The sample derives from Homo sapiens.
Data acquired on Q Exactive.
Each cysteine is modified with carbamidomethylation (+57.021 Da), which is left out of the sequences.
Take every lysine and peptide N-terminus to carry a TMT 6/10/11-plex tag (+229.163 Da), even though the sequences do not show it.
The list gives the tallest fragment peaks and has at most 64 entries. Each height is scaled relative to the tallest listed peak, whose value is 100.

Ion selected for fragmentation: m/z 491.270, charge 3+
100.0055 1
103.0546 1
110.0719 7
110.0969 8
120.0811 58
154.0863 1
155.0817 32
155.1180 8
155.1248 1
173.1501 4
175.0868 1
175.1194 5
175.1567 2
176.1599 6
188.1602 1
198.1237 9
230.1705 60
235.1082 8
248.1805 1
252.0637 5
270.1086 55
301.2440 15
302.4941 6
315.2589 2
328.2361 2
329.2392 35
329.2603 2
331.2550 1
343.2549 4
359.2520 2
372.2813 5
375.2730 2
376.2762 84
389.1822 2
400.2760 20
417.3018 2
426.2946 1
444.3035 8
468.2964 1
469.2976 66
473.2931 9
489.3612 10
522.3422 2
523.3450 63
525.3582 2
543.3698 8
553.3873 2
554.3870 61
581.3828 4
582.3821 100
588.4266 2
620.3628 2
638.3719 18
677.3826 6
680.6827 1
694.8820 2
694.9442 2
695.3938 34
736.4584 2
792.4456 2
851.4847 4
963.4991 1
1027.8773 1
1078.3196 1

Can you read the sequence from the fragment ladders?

The 3+ precursor ion, m/z 491.270, has neutral mass 1470.788 Da.

y series, read from the C-terminus, beginning at water plus a proton (19.018):
y1 376.2762: +357.2584 = K(+229.16)
y2 523.3450: +147.0688 = F
y3 638.3719: +115.0269 = D
y4 695.3938: +57.0219 = G
y5 792.4456: +97.0518 = P
Remainder from the last y ion to MH+: 679.35 = an open gap

b series from the N-terminal end, starting value H+ (1.007):
b1 329.2392: +328.2319 = V with the terminal +229.16
b2 400.2760: +71.0368 = A

b 400.2760 plus y 792.4456 differs from the neutral mass plus two protons by 280.08 = an open gap

Partial sequence: VA[gap 280.08]PGDFK.

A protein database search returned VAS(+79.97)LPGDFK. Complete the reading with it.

- S(+79.97)L: calculated 280.082, observed 280.08
Its calculated mass is 1470.789 Da, and the precursor gives 1470.788.

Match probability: 99%
Ions assigned: 120.0811 [imm F], 155.0817 [internal PG], 230.1705 [intact tag], 270.1086 [internal PGD], 301.2440 [a1+], 329.2392 [b1+], 359.2520 [y1-NH3+], 372.2813 [a2+], 376.2762 [y1+], 400.2760 [b2+], 469.2976 [b3-H3PO4+], 523.3450 [y2+], 582.3821 [b4-H3PO4+], 620.3628 [y3-H2O+], 638.3719 [y3+], 677.3826 [y4-H2O+], 695.3938 [y4+], 736.4584 [b6-H3PO4+], 792.4456 [y5+], 851.4847 [b7-H3PO4+]